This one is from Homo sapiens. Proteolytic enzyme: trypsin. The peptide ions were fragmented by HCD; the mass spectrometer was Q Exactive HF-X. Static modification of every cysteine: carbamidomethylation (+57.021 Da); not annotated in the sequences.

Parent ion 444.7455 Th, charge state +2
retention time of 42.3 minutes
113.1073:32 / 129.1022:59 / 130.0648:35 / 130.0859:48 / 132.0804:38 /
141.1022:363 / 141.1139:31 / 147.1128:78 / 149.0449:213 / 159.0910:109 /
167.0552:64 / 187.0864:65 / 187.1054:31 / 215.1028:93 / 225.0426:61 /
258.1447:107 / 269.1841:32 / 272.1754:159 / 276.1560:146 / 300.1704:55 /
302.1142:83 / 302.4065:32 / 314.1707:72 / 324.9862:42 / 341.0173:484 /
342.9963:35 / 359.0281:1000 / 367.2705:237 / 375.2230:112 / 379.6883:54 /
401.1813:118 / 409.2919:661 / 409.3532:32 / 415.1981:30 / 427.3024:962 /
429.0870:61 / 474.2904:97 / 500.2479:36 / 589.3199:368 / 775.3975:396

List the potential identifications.
IWDVVEK [99%]

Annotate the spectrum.
775.3975 y6; 589.3199 y5; 272.1754 a2; 276.1560 y2; 401.1813 int. WDV; 375.2230 y3; 159.0910 imm(W); 258.1447 y2-H2O; 474.2904 y4; 147.1128 y1; 314.1707 int. DVV; 129.1022 y1-H2O; 300.1704 b2; 379.6883 y6-NH3²⁺; 130.0859 y1-NH3; 500.2479 int. WDVV; 415.1981 b3

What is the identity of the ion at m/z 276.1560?
m/z 276.1560 corresponds to y2, i.e. the last 2 residues (EK), charge 1+.

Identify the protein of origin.
Complement C3 (C3, P01024), residues 616 to 622 (not unique: other genes encoding it, 1).